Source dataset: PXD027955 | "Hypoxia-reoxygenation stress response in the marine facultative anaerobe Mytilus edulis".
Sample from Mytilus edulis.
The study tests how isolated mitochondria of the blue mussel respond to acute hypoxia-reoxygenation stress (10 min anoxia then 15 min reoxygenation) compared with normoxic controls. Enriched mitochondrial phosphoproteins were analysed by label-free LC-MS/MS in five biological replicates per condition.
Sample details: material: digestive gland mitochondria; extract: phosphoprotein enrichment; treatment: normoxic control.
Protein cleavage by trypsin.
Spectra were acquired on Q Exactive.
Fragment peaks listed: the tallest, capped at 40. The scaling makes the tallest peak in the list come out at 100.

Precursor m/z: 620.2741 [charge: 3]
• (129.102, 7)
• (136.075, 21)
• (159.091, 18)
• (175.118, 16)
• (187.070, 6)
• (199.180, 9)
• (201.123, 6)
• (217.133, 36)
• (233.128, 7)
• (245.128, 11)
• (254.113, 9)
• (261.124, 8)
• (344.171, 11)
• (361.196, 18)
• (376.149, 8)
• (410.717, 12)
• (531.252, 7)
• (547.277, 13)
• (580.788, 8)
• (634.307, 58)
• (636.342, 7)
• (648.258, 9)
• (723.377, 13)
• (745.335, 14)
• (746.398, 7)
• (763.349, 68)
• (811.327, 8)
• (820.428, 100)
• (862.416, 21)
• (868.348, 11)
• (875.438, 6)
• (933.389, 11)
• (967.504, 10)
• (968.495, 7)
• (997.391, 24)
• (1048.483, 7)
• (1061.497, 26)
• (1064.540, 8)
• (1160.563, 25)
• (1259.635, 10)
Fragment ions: {"y5": 763.35, "y4": 634.31, "b9": 997.39, "y6": 862.42, "imm(Y)": 136.08, "imm(W)": 159.09, "y2": 361.20, "y1": 175.12, "y5-H2O": 745.34, "y3": 547.28, "b9-CH4SO": 933.39, "b8": 868.35, "y2-NH3": 344.17, "b6": 648.26, "b7": 811.33, "y8": 1048.48, "int(GE)": 187.07}
Possible sequences:
- KEEM[Oxidation]GGYGEVESWWR: 99%
Modifications: oxidation on M4; Calculated mass: 1857.7992 Da; Explained intensity: 49%; Cleavages seen: 9 of 14; Protein match: Cytochrome c oxidase subunit 1 (COI, P41774); Residues: 7-21
Looks chimeric with: ILDPYVVGEEHYTVAR (3+, m/z 620.99): y7 875.44, y9 1061.50, y10 1160.56, y11 1259.64